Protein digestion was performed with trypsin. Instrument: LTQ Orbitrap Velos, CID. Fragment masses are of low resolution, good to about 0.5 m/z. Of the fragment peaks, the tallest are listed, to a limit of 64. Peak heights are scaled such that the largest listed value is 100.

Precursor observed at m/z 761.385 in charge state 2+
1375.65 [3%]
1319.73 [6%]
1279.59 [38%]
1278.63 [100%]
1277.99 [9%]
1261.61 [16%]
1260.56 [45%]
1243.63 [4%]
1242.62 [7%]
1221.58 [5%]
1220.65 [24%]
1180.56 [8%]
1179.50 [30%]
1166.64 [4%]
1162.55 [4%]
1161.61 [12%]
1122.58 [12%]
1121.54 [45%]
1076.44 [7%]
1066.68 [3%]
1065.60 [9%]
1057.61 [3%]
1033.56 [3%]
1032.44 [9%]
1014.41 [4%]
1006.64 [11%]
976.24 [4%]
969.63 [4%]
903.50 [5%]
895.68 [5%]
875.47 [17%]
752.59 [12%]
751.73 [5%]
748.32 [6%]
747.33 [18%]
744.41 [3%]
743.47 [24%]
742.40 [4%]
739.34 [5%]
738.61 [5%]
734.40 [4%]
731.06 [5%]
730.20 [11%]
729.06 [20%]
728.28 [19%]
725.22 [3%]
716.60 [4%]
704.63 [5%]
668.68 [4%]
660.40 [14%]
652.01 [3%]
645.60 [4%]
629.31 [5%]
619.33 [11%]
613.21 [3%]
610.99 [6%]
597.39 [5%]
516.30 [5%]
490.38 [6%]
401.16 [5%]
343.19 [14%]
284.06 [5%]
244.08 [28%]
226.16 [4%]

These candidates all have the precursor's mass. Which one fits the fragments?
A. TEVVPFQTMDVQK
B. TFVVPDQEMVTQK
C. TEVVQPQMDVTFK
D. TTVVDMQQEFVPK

D
How many b and y ions does each candidate match? 2 for A, 1 for B, 1 for C and 19 for D.

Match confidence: very high
Interpreted peaks: 226.16: y2-H2O+, 244.08: y2+, 284.06: b3-H2O+, 343.19: y3+, 401.16: b4+, 490.38: y4+, 516.30: b5+, 610.99: y10++, 619.33: y5+, 629.31: b6-H2O+, 660.40: y11++, 747.33: y6+, 748.32: y6+ isotope, 752.59: parent-H2O++, 875.47: y7+, 903.50: b8+, 1006.64: y8+, 1014.41: b9-H2O+, 1032.44: b9+, 1033.56: b9+ isotope, 1121.54: y9+, 1122.58: y9+ isotope, 1161.61: b10-H2O+, 1179.50: b10+, 1180.56: b10+ isotope, 1220.65: y10+, 1221.58: y10+ isotope, 1260.56: b11-H2O+, 1278.63: b11+, 1279.59: b11+ isotope, 1319.73: y11+, 1375.65: b12+